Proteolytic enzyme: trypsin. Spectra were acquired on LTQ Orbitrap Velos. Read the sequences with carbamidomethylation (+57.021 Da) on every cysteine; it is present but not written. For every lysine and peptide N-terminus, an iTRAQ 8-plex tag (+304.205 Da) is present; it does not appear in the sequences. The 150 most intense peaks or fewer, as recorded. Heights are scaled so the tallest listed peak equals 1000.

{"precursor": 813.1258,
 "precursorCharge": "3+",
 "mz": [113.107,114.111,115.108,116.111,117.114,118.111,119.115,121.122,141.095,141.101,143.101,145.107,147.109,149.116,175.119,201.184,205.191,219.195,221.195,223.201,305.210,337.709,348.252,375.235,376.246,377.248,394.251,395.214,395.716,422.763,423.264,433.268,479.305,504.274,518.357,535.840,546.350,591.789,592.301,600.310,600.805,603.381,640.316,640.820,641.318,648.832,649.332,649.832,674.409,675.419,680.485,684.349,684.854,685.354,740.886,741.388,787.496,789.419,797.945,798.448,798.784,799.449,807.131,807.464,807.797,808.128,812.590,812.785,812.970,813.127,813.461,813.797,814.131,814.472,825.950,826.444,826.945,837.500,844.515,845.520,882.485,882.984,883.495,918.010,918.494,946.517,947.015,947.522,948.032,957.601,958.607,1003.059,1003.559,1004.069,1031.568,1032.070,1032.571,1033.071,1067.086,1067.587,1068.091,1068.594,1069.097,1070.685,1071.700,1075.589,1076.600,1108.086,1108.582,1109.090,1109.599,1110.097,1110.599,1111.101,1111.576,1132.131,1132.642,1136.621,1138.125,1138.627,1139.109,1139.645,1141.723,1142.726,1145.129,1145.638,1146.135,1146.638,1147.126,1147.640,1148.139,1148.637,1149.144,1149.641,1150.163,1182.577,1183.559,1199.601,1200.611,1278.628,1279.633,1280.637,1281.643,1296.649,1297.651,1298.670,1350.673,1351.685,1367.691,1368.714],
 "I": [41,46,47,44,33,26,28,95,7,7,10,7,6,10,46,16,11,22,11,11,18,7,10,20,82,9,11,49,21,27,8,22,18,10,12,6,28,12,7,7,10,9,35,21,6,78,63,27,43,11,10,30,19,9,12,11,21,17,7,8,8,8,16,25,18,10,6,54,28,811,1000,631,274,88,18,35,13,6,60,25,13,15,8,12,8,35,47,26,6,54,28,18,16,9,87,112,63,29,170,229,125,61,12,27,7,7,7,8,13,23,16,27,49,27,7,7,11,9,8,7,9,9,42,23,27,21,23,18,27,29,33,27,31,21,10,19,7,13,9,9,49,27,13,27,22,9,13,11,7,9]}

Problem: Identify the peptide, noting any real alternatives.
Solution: {"AGLGAIGLIAPPPTDREESIR": "99%"}

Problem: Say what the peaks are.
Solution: 175.119 [y1]; 375.235 [y3]; 504.274 [y4]; 789.419 [y6]; 395.214 [y6 2+]; 1199.601 [y10]; 600.310 [y10 2+]; 1296.649 [y11]; 648.832 [y11 2+]; 1367.691 [y12]; 684.349 [y12 2+]; 740.886 [y13 2+]; 825.950 [y15 2+]; 882.485 [y16 2+]; 918.010 [y17 2+]; 946.517 [y18 2+]; 1003.059 [y19 2+]; 1031.568 [y20 2+]; 376.246 [b1]; 433.268 [b2]; 546.350 [b3]; 603.381 [b4]; 674.409 [b5]; 787.496 [b6]; 844.515 [b7]; 957.601 [b8]; 1070.685 [b9]; 1141.723 [b10]; 1075.589 [b19 2+]; 1132.131 [b20 2+]; 1182.577 [y10-NH3]; 591.789 [y10-NH3 2+]; 1278.628 [y11-H2O]; 1279.633 [y11-NH3]; 640.316 [y11-NH3 2+]; 1350.673 [y12-NH3]; 1067.086 [b19-NH3 2+]; 348.252 [a1]; 518.357 [a3]; 807.131 [precursor-H2O 3+]; 813.127 [precursor 3+]; 305.210 [intact tag]; 113.107 [tag reporter]; 114.111 [tag reporter]; 115.108 [tag reporter]; 116.111 [tag reporter]; 117.114 [tag reporter]; 118.111 [tag reporter]; 119.115 [tag reporter]; 121.122 [tag reporter]; 377.248 [b1 isotope]; 395.716 [y6 2+ isotope]; 640.820 [y11-NH3 2+ isotope]; 641.318 [y11-NH3 2+ 2nd isotope]; 649.332 [y11 2+ isotope]; 649.832 [y11 2+ 2nd isotope]; 684.854 [y12 2+ isotope]; 685.354 [y12 2+ 2nd isotope]; 741.388 [y13 2+ isotope]; 807.464 [precursor-H2O 3+ isotope]; 807.797 [precursor-H2O 3+ 2nd isotope]; 808.128 [precursor-H2O 3+ 3rd isotope]; 813.461 [precursor 3+ isotope]; 813.797 [precursor 3+ 2nd isotope]; 814.131 [precursor 3+ 3rd isotope]; 845.520 [b7 isotope]; 882.984 [y16 2+ isotope]; 947.015 [y18 2+ isotope]; 947.522 [y18 2+ 2nd isotope]; 948.032 [y18 2+ 3rd isotope]; 958.607 [b8 isotope]; 1003.559 [y19 2+ isotope]; 1004.069 [y19 2+ 2nd isotope]; 1032.070 [y20 2+ isotope]; 1032.571 [y20 2+ 2nd isotope]; 1033.071 [y20 2+ 3rd isotope]; 1067.587 [b19-NH3 2+ isotope]; 1068.091 [b19-NH3 2+ 2nd isotope]; 1068.594 [b19-NH3 2+ 3rd isotope]; 1132.642 [b20 2+ isotope]; 1142.726 [b10 isotope]; 1200.611 [y10 isotope]; 1280.637 [y11-NH3 isotope]; 1281.643 [y11-NH3 2nd isotope]; 1297.651 [y11 isotope]; 1351.685 [y12-NH3 isotope]